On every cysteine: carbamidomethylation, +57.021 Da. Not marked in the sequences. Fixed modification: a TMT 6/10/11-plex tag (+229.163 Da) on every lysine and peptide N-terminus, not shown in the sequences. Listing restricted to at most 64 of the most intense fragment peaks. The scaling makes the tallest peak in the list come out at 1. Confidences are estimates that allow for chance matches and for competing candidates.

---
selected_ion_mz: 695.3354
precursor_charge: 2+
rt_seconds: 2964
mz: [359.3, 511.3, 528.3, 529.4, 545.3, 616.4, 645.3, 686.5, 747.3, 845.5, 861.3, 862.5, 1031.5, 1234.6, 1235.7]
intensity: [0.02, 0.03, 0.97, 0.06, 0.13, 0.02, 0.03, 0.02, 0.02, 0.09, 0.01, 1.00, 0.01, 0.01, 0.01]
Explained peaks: 862.5 -> b6, 528.3 -> y4, 545.3 -> b3, 845.5 -> y7, 529.4 -> y4 isotope, 511.3 -> y4-NH3, 616.4 -> b4, 359.3 -> b1, 1031.5 -> y9
Suggested sequence: EADAMDPQQR (99%)
Modified residues: only the fixed ones
Precursor error: +0.4 ppm
Intensity explained: 96%
From protein: Narbonolide/10-deoxymethynolide synthase PikA1 (PAPYR_8948, A0ABQ8U9J5)

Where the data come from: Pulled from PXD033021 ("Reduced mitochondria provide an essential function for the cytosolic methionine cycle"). The sample derives from Paratrimastix pyriformis. Conditions of this sample: material: cells; tmt channels: differential centrifugation subcellular fractions (LOPIT). Digest: trypsin. Mass spectrometer Orbitrap Fusion, fragmentation CID. Fragment tolerance: 0.5 m/z.